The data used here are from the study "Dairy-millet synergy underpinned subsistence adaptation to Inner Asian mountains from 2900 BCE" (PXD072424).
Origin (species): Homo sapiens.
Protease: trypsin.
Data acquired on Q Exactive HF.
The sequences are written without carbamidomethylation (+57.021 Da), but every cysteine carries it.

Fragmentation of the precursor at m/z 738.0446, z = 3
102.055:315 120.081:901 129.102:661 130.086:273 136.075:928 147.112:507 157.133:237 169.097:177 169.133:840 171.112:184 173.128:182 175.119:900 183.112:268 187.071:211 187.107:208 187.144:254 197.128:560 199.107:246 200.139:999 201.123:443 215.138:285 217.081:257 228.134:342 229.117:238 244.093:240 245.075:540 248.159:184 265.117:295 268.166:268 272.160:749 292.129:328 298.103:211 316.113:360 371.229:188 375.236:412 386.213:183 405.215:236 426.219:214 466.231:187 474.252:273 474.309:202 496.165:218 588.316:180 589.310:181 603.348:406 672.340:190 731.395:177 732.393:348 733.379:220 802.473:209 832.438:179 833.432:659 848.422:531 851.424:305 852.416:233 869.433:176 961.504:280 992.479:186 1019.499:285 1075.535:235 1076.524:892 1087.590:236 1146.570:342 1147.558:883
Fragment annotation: 175.119 = y(1) | 375.236 = y(3) | 474.309 = y(4) | 603.348 = y(5) | 732.393 = y(6) | 833.432 = y(7) | 1019.499 = y(9) | 1076.524 = y(10) | 1147.558 = y(11) | 672.340 = y(13)++ | 292.129 = b(2) | 405.215 = b(3) | 869.433 = b(7) | 851.424 = b(7)-H2O | 852.416 = b(7)-NH3 | 228.134 = VAG internal | 244.093 = GGE internal | 268.166 = PVA internal | 102.055 = imm E | 136.075 = imm Y
Best match: QYLVTYTPVAGGETQ(deam)EVTVR, 0.98
Modifications: deamidation on Q15
Elemental formula: C98H154N24O34
Precursor error: +2.7 ppm
Bond coverage: 12 of 19
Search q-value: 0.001
From protein: Collagen alpha-1(XII) chain (COL12A1, Q99715)
Protein positions: 843-862